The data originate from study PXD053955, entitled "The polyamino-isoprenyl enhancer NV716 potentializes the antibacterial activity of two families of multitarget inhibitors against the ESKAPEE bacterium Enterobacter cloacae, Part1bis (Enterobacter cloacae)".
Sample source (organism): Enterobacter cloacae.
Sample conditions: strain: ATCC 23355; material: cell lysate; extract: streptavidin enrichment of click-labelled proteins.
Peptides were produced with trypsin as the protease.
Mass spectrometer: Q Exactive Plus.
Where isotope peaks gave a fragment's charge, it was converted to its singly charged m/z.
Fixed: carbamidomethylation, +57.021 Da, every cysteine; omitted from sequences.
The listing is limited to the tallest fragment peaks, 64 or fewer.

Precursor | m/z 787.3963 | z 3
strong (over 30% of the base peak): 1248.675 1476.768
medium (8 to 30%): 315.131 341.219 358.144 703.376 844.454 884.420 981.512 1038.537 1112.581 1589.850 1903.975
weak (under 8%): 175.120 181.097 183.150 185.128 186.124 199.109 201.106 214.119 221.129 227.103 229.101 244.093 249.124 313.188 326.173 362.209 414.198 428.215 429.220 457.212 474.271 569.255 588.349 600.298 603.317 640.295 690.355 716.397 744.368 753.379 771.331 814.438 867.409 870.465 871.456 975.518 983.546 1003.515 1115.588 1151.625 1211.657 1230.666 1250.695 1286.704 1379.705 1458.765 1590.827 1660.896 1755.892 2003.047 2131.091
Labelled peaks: y(1) +R = 175.12, y(3)(2+) +GE = 181.10, y(4) +I = 474.27, y(5) +E = 603.32, y(6) +L = 716.40, y(8) +GA = 844.45, y(9) +H = 981.51, y(10) +G = 1038.54, y(11) +L = 1151.63, y(12) +P = 1248.68, y(13) +M = 1379.71, y(13)(2+) = 690.36, y(14) +P = 1476.77, y(15) +I = 1589.85, y(16) +A = 1660.90, y(18) +NE = 1903.98, y(19) +V = 2003.05, b(2) +MP = 229.10, b(3) +E = 358.14, b(4) +V = 457.21, b(7) +NEA = 771.33, b(8) +I = 884.42, y(12)-18 = 1230.67, y(14)-18 = 1458.77, a(2) = 201.11, a(4) = 429.22, int(AI) = 185.13, int(VN-28) = 186.12, int(PE-28) = 199.11, int(VN) = 214.12, int(PE) = 227.10, int(NE) = 244.09, int(NEA) = 315.13, int(PEV) = 326.17, int(VNEA) = 414.20, int(NEAI) = 428.22, int(PEVNE) = 569.26, int(PEVNEA) = 640.30
Peptide call: MPEVNEAIPMPLGHGALEIGER (very strong, 99%)
Molecular formula: C102H166N28O32S2; Precursor mass error: +0.3 ppm; Share of listed intensity explained: 79%; Bonds covered: 17 of 21; Neutral mass: 2359.167 Da